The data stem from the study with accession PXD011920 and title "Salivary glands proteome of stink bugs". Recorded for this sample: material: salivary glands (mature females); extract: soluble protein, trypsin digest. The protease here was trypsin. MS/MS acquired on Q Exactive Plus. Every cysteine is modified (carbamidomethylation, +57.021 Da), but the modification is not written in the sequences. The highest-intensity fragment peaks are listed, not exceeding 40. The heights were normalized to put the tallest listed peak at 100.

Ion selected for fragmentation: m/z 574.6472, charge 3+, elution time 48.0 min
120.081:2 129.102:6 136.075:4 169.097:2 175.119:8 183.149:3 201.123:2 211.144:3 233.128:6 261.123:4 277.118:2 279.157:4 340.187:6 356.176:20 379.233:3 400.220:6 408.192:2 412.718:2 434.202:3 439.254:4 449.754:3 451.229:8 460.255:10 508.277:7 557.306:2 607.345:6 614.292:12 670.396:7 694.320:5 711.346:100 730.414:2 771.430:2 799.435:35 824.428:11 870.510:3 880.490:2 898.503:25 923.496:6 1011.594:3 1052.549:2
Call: KYPAPLEVLPYFER
Match probability: 0.99
Formula: C84H124N18O21
Precursor error: +0.5 ppm
Matched intensity: 97%
Backbone bonds with an ion: 9 of 13
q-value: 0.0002
Precursor neutral mass: 1720.920 Da
Stretches of unproven order: K1-A4, F12-E13
Peak annotations:
| m/z | ion |
|---|---|
| 120.081 | imm(F) |
| 136.075 | imm(Y) |
| 169.097 | int PA |
| 175.119 | y1 |
| 183.149 | int PL-CO |
| 211.144 | int PL |
| 233.128 | int YP-CO |
| 261.123 | int YP |
| 277.118 | int FE |
| 279.157 | b5^2+ |
| 340.187 | int PLE |
| 356.176 | y5^2+ |
| 379.233 | int PAPL |
| 400.220 | b7^2+ |
| 408.192 | int PYF |
| 412.718 | y6^2+ |
| 434.202 | y3-NH3 |
| 439.254 | int PLEV |
| 449.754 | b8^2+ |
| 451.229 | y3 |
| 460.255 | b4 |
| 508.277 | int PAPLE |
| 557.306 | b5 |
| 607.345 | int PAPLEV |
| 614.292 | y4 |
| 670.396 | b6 |
| 694.320 | y5-NH3 |
| 711.346 | y5 |
| 799.435 | b7 |
| 824.428 | y6 |
| 870.510 | a8 |
| 880.490 | b8-H2O |
| 898.503 | b8 |
| 923.496 | y7 |
| 1011.594 | b9 |
| 1052.549 | y8 |